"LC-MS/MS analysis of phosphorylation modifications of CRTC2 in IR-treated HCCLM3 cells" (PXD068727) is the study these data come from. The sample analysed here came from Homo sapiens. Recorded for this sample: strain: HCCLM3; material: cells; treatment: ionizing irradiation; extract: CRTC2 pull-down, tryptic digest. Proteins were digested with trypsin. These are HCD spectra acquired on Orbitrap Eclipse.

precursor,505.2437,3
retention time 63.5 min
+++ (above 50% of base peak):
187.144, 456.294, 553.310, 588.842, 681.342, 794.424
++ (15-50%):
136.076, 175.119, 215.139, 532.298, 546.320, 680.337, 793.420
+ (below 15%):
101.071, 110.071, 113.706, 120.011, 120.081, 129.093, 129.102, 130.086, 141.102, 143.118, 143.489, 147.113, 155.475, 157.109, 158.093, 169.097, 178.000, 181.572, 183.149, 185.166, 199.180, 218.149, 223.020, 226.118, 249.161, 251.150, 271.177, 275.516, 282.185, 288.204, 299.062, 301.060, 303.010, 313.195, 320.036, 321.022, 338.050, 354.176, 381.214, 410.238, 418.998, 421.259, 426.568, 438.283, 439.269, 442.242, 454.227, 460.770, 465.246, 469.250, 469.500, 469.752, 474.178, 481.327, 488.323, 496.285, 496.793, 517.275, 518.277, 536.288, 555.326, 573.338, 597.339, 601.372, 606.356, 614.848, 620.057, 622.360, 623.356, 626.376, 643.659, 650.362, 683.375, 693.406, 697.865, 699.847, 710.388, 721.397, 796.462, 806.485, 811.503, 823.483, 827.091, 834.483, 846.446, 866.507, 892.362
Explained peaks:
101.071,immonium Q
129.102,y1-H2O
130.086,y1-NH3
136.076,immonium Y
147.113,y1
218.149,y2
320.036,b2-H2O
338.050,b2
381.214,y3
532.298,y9 2+
588.842,y10 2+
622.360,y5
699.847,y11 2+
892.362,b7
Hits:
1) DC[Cysteinyl]LGRLDLQYAK	90%
Modifications: cysteinylation on C2
Formula: C63H104N18O21S2
Error: +1.8 ppm
Matched intensity: 17%
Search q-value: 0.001
Source protein: Plectin (PLEC, Q15149)
Position in protein: 729-740
Organism: Homo sapiens
Neutral mass: 1512.709 Da
Order taken from the database: G4-D7, L8-Q9